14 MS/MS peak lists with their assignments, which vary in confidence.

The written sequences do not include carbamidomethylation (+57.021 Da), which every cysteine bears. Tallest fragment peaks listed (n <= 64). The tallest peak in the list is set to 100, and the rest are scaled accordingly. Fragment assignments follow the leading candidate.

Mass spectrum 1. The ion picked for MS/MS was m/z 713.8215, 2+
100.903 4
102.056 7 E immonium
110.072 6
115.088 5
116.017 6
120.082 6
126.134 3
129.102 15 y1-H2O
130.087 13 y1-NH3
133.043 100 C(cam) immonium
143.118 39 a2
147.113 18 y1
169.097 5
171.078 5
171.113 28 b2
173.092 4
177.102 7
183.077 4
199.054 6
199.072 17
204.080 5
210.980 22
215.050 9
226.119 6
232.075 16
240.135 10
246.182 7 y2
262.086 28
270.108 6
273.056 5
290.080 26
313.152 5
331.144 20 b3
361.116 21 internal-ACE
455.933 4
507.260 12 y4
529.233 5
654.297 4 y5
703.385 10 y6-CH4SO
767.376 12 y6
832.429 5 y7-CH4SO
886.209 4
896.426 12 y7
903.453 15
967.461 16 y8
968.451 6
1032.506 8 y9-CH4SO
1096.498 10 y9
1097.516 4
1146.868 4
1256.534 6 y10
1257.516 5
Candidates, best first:
  VACEAELM(ox)CTVK (secure, 99%)
Modifications: oxidation on M8 | Protein match: 3-hydroxyacyl-[acyl-carrier-protein] dehydratase FabZ (fabZ, Q0KA27) | Order not fixed by the main ion series: V1-A2, C9-T10

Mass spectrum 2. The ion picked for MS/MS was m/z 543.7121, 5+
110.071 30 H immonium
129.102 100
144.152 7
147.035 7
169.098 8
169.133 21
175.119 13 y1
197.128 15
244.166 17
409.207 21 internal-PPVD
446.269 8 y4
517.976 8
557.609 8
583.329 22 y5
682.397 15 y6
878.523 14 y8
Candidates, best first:
  RRPAPAAAQAAAPAKPPVDPVVHSIAR (uncertain, 60%)
  another sequence or form (uncertain, 40%)

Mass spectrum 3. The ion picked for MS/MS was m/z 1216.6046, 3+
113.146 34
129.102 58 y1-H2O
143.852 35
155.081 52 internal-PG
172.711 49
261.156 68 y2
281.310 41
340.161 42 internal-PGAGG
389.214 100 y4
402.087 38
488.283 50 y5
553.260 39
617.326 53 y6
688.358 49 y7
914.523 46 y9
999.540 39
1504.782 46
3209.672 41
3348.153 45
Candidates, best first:
  FGVSAAAM(ox)AVAAAPGAGGAAAAEEQTEFNVILAEVGANK (uncertain, 60%)
  another sequence or form (uncertain, 40%)

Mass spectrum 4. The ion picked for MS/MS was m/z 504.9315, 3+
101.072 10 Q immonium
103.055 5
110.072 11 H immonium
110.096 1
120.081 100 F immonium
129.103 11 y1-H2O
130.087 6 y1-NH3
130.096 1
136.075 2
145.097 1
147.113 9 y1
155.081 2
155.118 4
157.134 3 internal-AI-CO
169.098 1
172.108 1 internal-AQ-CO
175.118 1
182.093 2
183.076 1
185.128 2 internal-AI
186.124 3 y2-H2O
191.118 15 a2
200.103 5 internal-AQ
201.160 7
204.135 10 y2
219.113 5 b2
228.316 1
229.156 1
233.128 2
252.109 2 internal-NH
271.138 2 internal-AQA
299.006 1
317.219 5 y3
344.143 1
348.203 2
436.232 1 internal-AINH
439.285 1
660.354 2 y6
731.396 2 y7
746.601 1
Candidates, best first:
  FAQAINHALDDLGK (probable, 90%)
Modifications: none | Protein match: ABC-type transporter, periplasmic component: PAAT family (H16_A0772, Q0KDK2) | Order not fixed by the main ion series: F1-A2, Q3-H7, L9-D11

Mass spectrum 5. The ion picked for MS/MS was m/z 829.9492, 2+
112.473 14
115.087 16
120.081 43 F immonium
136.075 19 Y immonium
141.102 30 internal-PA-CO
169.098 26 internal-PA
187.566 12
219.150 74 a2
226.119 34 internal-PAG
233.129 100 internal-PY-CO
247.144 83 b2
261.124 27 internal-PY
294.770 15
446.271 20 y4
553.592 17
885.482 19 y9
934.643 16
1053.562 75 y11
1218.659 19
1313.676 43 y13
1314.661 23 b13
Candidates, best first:
  FVVPYPAGGPLDTVAR (probable, 90%)
Modifications: none | Protein match: Probable extra-cytoplasmic solute receptor (H16_A2772, Q0K820) | Order not fixed by the main ion series: F1-V2, P4-Y5, P6-A7, G8-D12, V14-R16

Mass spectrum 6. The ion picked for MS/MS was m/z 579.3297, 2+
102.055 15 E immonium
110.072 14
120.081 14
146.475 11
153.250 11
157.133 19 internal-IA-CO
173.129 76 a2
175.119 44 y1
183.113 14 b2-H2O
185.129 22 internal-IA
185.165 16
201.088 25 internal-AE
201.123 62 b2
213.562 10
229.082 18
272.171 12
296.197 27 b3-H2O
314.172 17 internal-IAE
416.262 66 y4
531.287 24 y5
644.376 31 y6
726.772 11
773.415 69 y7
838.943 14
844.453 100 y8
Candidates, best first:
  LSIAELDAAVR (secure, 99%)
Modifications: none | Protein match: DUF2384 domain-containing protein (PHG193, Q7WXE1) | Order not fixed by the main ion series: L1-S2, A8-V10

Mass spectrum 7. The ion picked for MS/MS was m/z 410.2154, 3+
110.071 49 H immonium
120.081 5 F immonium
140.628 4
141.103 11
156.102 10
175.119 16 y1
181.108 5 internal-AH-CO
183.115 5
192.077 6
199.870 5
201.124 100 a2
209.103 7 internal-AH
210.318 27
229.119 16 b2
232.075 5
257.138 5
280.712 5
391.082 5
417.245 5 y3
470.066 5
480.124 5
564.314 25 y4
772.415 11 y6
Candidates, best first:
  DIDLAHFIER (secure, 99%)
Modifications: none | Order not fixed by the main ion series: D1-I2, D3-L4, A5-H6, I8-E9

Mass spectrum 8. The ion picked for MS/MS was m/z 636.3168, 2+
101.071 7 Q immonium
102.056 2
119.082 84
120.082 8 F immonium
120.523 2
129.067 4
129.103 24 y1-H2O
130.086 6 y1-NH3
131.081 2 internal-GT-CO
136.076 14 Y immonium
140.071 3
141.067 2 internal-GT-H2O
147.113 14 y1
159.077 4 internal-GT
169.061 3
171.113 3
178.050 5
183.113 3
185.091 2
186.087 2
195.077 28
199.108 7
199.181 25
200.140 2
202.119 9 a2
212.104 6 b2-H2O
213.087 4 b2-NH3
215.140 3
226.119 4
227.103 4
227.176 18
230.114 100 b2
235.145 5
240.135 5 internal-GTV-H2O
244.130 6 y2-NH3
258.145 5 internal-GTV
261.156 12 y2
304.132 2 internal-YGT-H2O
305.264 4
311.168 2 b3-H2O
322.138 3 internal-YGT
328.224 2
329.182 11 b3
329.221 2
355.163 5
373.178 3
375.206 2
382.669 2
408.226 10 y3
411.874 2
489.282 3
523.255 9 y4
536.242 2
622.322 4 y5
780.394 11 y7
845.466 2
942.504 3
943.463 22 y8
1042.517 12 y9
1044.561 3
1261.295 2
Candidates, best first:
  TQVYGTVDFNK (secure, 99%)
Modifications: none | Protein match: Porin (H16_A0083, Q0KFI6) | Order not fixed by the main ion series: T1-Q2, G5-T6

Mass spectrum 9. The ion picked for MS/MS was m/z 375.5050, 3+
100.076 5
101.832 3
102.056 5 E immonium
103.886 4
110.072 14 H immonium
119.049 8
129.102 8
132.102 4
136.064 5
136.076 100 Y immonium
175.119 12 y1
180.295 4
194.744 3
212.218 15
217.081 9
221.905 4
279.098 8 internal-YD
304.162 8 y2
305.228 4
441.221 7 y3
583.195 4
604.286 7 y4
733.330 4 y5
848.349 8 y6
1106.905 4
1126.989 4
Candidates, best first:
  LYDEYHER (secure, 99%)
Modifications: none | Protein match: Glutathione peroxidase (H16_A3102, Q0K744) | Order not fixed by the main ion series: L1-Y2

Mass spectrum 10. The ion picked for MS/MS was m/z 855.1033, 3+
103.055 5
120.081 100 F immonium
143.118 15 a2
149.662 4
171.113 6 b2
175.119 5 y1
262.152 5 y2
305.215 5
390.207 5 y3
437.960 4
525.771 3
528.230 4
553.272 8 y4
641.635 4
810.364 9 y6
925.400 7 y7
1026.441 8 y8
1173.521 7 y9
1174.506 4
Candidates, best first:
  GLFPAQIHALAVTAFTDQEYQSR (probable, 90%)
Modifications: none | Protein match: BolA family transcriptional regulator (H16_A1515, Q0KBH4) | Order not fixed by the main ion series: G1-L2, F3-A14, Q18-E19

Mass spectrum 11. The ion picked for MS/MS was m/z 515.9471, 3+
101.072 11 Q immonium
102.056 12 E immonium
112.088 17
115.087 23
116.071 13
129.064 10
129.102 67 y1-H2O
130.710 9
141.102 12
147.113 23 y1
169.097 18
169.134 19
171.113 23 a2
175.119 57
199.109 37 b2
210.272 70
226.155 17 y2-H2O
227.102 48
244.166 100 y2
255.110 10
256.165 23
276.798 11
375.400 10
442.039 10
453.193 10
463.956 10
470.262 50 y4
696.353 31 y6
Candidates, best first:
  TPAKPVGQAPEPEPK (probable, 90%)
Modifications: none | Protein match: Cell division protein ftsN (H16_A0160, Q0KFA9) | Order not fixed by the main ion series: T1-P2, A3-A9, P10-E11, P12-E13

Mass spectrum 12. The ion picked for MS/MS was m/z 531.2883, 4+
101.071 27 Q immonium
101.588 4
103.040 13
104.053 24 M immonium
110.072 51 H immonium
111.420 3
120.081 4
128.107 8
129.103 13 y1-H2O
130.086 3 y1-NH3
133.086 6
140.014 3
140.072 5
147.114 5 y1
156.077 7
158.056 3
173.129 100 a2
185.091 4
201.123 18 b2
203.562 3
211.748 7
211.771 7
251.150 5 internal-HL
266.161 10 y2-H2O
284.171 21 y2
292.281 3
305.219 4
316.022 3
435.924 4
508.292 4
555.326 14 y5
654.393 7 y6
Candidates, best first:
  TVQTVLTHLENTMVSAIHK (probable, 90%)
Modifications: none | Protein match: DNA-binding protein (PHG287, Q7WX55) | Order not fixed by the main ion series: T1-V2, Q3-M13, S15-I17

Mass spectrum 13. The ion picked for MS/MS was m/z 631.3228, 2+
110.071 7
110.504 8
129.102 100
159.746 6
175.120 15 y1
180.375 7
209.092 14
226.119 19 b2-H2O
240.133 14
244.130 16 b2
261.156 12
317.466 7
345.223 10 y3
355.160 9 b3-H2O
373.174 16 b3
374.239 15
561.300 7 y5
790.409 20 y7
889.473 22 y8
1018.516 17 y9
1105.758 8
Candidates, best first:
  DKEVTQTDVAR (secure, 99%)
Modifications: none | Protein match: Cell division protein FtsA (ftsA, Q0K6M8) | Order not fixed by the main ion series: D1-K2, T5-Q6, T7-D8, V9-A10

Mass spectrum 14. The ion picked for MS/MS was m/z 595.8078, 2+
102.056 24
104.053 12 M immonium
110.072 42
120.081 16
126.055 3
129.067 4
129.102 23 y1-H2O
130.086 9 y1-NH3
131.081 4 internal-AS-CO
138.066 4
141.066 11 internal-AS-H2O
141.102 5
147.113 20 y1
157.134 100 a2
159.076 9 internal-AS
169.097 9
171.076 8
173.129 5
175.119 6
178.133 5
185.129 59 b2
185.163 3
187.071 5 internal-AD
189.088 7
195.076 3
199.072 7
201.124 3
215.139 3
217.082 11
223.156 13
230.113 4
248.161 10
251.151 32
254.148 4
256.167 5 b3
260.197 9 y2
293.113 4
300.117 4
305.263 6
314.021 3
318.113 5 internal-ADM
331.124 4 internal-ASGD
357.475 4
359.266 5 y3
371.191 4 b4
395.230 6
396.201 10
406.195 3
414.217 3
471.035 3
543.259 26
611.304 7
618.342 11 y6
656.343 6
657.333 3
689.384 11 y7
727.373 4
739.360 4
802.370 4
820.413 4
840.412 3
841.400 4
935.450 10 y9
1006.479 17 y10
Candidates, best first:
  ALADMASGDVLK (secure, 99%)
Modifications: none | Protein match: Predicted redox protein, regulator of disulfide-bond formation (H16_A2760, Q0K832) | Order not fixed by the main ion series: A1-L2, S7-D9

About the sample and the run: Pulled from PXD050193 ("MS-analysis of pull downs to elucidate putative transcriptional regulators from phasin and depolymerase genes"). Material from Cupriavidus necator H16 was analysed. Proteolytic enzyme: trypsin. The instrument used was Q Exactive HF. The software merged each recognised isotope cluster into one peak at charge 1.